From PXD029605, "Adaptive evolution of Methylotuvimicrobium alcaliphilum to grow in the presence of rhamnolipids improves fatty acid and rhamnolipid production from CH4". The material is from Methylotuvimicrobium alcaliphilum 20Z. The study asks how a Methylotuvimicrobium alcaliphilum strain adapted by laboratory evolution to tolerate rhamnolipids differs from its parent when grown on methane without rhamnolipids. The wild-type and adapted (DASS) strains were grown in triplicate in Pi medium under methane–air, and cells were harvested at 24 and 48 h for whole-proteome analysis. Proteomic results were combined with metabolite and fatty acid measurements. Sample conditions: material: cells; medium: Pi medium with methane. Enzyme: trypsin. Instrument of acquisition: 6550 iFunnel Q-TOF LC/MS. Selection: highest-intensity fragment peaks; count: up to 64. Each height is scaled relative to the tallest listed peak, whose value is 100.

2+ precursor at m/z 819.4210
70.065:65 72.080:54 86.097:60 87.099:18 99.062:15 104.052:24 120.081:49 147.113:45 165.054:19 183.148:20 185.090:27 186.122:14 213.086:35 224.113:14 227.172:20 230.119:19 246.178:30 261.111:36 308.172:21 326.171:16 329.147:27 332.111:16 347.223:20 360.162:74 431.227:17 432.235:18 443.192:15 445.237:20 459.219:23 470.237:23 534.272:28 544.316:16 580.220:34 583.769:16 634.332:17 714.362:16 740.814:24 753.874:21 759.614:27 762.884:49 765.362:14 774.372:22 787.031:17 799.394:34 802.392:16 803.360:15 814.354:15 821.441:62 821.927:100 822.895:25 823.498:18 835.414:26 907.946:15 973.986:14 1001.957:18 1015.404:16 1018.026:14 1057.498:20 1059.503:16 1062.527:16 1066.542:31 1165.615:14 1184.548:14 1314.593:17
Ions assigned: 147.113: y1 +K; 246.178: y2 +V; 347.223: y3 +T; 1066.542: y9; 1165.615: y10 +V; 714.362: y12(2+) +DF; 762.884: y13(2+) +P; 326.171: b3 +IPD; 802.392: b7; 753.874: y13-H2O(2+); 183.148: a2; 70.065: imm(P); 72.080: imm(V); 86.097: imm(L/I); 120.081: imm(F)
Likeliest peptide: IPDFVETFNEVTVK (99%)
Formula: C76H116N16O24 | Precursor mass error: -4.5 ppm | Matched intensity: 30% | Backbone bonds with an ion: 9 of 13 | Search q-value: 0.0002 | From protein: Cytochrome b (petB, G4T0P8) | Position in protein: 416-429 | Taxon: Methylotuvimicrobium alcaliphilum | Observed mass: 1636.827 Da